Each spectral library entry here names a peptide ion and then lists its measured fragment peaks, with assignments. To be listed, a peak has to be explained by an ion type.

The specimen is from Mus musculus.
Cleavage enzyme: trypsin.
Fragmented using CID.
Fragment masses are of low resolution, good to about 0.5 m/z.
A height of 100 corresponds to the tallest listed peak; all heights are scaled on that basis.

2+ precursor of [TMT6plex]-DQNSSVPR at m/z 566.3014
[
picco 175.2: 4 y1+
picco 255.1: 29 y2-NH3+
picco 272.2: 13 y2+
picco 345.3: 45 b1+
picco 354.3: 4 y3-NH3+
picco 458.2: 6 y4+
picco 473.2: 6 b2+
picco 527.4: 3 y5-H2O+
picco 545.2: 12 y5+
picco 557.5: 100 parent-H2O++
picco 587.3: 7 b3+
picco 642.3: 3 y6-NH3+
picco 659.3: 7 y6+
picco 674.2: 7 b4+
picco 743.2: 9 b5-H2O+
picco 761.2: 22 b5+
picco 762.2: 4 b5+ 13C
picco 787.3: 42 y7+
picco 788.4: 7 y7+ 13C
picco 832.3: 10 a6+
picco 842.2: 20 b6-H2O+
picco 860.4: 74 b6+
picco 957.5: 7 b7+
]
Certainty: secure, 99%

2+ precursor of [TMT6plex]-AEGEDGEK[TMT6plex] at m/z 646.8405
[
picco 273.2: 5 a1+
picco 301.2: 7 b1+
picco 376.2: 20 y1+
picco 402.2: 6 a2+
picco 430.3: 20 b2+
picco 562.2: 95 y3+
picco 563.2: 7 y3+ 13C
picco 616.2: 21 b4+
picco 617.2: 8 b4+ 13C
picco 637.7: 28 parent-H2O++
picco 677.2: 22 y4+
picco 731.2: 100 b5+
picco 863.4: 28 y6+
picco 917.3: 16 b7+
picco 992.3: 12 y7+
]
Certainty: secure, 99%

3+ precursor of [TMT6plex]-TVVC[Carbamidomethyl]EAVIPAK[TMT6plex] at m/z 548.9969
[
picco 272.8: 26 y3++
picco 329.4: 10 y4++
picco 376.4: 7 y1+
picco 377.4: 1 y1+ 13C
picco 409.9: 3 b5++
picco 445.4: 30 b6++
picco 447.3: 5 y2+
picco 494.9: 100 b7++
picco 543.2: 3 parent-H2O+++
picco 544.3: 81 y3+
picco 545.4: 5 y3+ 13C
picco 657.4: 4 y4+
picco 889.5: 12 b6+
picco 988.6: 20 b7+
picco 1101.8: 11 b8+
]
Certainty: secure, 99%

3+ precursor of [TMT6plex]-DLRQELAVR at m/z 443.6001
[
picco 175.1: 3 y1+
picco 307.7: 3 b3++
picco 345.1: 40 y3+ or b1+
picco 437.7: 3 parent-H2O+++
picco 492.8: 100 y8++ or b6++
picco 528.3: 8 b7++
picco 577.8: 11 b8++
picco 715.3: 2 y6+
]
Certainty: secure, 99%